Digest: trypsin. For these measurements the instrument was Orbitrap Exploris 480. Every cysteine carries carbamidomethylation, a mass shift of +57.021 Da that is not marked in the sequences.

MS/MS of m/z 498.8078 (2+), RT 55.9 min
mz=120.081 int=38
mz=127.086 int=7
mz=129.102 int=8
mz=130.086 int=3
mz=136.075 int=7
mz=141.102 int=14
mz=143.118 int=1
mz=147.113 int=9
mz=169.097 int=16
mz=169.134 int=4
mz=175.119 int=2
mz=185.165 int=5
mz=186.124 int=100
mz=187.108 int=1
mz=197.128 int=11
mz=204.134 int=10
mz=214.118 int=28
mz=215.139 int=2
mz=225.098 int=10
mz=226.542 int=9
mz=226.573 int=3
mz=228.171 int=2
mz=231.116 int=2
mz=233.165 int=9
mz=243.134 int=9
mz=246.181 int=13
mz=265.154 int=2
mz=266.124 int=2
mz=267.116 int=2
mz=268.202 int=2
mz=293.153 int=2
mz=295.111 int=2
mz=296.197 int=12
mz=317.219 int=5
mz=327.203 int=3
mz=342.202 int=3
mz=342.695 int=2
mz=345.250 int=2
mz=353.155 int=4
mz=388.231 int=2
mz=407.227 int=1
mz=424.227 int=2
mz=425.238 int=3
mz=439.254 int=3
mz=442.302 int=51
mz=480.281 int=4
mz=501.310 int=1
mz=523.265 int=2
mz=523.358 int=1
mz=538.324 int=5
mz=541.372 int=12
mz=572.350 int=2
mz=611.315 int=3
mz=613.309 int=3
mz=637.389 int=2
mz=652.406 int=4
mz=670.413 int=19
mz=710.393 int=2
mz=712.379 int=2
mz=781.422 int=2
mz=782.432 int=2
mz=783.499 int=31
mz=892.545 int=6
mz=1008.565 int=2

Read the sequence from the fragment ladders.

The neutral mass is 995.601 Da for the 2+ precursor at m/z 498.8078.

With water plus a proton (19.018) as the starting point, the y ladder from the C-terminus reads:
y1 147.113: +128.095 = K
y2 246.181: +99.068 = V
y3 345.250: +99.069 = V
y4 442.302: +97.052 = P
y5 541.372: +99.070 = V
y6 670.413: +129.041 = E
y7 783.499: +113.086 = L/I
Step from the final y ion to the whole peptide (MH+): 213.11 = a gap, perhaps G + R, or N + V

With a proton (1.007) as the starting point, the b ladder from the N-terminus reads:
b2 214.118: +213.111 = a gap, perhaps G + R, or N + V
b3 327.203: +113.085 = L/I

Sequence with mass gaps: {213.111}LEVPVVK. I and L are not distinguished.

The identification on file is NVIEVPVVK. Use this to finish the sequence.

NV accounts for the 213.111 gap (calc. 213.111).
The whole peptide comes to 995.602 Da, against 995.601 measured.

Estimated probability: 0.99
Fragment matches:
147.113,y1
246.181,y2
345.250,y3
442.302,y4
541.372,y5
670.413,y6
783.499,y7
214.118,b2
327.203,b3
129.102,y1-H2O
130.086,y1-NH3
228.171,y2-H2O
652.406,y6-H2O
186.124,a2
169.134,internal VP-CO
197.128,internal VP
215.139,internal IE-CO
243.134,internal IE
296.197,internal VPV
342.202,internal VIE
425.238,internal EVPV
439.254,internal IEVP